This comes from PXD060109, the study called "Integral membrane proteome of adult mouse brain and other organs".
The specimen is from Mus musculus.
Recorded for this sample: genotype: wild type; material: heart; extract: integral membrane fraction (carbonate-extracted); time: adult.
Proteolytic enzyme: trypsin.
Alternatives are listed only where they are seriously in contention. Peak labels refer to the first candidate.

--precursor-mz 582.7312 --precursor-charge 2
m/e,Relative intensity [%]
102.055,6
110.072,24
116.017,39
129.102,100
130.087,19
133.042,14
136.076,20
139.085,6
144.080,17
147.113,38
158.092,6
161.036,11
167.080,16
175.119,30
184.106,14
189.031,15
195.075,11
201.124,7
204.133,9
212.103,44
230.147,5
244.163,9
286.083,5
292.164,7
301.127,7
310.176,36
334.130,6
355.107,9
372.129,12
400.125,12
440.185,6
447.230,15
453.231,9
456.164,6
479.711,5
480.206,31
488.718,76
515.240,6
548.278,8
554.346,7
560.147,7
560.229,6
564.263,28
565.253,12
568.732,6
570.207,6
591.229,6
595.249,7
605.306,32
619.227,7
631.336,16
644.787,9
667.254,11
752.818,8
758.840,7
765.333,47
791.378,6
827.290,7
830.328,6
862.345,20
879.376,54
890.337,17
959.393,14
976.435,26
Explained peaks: y1 147.11, y2 310.18, y3 447.23, y4 548.28, y5 605.31, y6 765.33, y7 879.38, y7²⁺ 440.19, y8 976.44, y8²⁺ 488.72, b1 189.03, b2 286.08, b3 400.13, y1-H2O 129.10, y1-NH3 130.09, y2-H2O 292.16, y7-NH3 862.35, y8-NH3 959.39, y8-H2O²⁺ 479.71, y8-NH3²⁺ 480.21, a1 161.04, a3 372.13, internal-PN-CO 184.11, internal-PN 212.10, internal-HY 301.13, internal-C[+57.0215]GTH 456.16, immonium H 110.07, immonium C(cam) 133.04, immonium Y 136.08
ID: [+27.9949]-C[+57.0215]PNC[+57.0215]GTHYK [good]
PTMs: formylation on the N-terminus, carbamidomethylation on C1 and carbamidomethylation on C4 | Chemical formula: C47H69N15O16S2 | Monoisotopic mass: 1163.4488 Da | Precursor mass error: -0.8 ppm | Bond coverage: 8 of 8 | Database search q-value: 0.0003 | Residues whose order the peaks leave open: none